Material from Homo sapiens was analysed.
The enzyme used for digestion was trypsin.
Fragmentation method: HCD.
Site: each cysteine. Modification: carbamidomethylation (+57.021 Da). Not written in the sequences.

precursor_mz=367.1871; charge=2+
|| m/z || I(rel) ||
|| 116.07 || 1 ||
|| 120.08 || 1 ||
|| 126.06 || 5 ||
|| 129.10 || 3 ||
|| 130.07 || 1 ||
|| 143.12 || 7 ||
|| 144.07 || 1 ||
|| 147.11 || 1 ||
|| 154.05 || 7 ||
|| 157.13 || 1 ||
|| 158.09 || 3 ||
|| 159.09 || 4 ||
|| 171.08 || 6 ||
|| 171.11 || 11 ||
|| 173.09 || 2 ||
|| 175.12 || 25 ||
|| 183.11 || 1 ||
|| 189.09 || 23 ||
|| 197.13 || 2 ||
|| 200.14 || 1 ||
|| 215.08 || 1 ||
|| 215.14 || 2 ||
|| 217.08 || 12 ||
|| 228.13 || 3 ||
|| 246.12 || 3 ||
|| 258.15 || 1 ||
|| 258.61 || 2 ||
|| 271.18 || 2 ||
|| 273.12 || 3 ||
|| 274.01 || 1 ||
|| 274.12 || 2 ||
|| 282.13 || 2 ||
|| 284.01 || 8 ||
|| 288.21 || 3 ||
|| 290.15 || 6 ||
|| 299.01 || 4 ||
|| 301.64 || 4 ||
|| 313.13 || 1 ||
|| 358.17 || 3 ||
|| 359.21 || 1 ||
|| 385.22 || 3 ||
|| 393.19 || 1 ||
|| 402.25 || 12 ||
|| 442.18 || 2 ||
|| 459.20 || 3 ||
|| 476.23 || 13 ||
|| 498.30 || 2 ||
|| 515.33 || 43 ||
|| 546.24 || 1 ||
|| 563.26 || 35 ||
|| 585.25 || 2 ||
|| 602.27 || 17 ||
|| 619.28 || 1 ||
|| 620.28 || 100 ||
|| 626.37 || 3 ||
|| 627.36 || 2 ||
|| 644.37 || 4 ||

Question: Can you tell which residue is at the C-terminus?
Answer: Arginine (R)

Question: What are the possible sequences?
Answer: LGSWDR
Posterior probability: 98%

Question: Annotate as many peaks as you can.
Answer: {"620.28": "y5", "563.26": "y4", "175.12": "y1", "602.27": "y5-18", "476.23": "y3", "171.11": "b2", "143.12": "a2", "290.15": "y2", "159.09": "imm W", "301.64": "y5-18^2+", "273.12": "y2-17", "246.12": "internal SW-28", "459.20": "y3-17", "158.09": "y1-17", "282.13": "y4^2+", "274.12": "internal SW", "258.15": "b3", "546.24": "y4-17"}

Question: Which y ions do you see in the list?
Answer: y1, y2, y3, y4 and y5.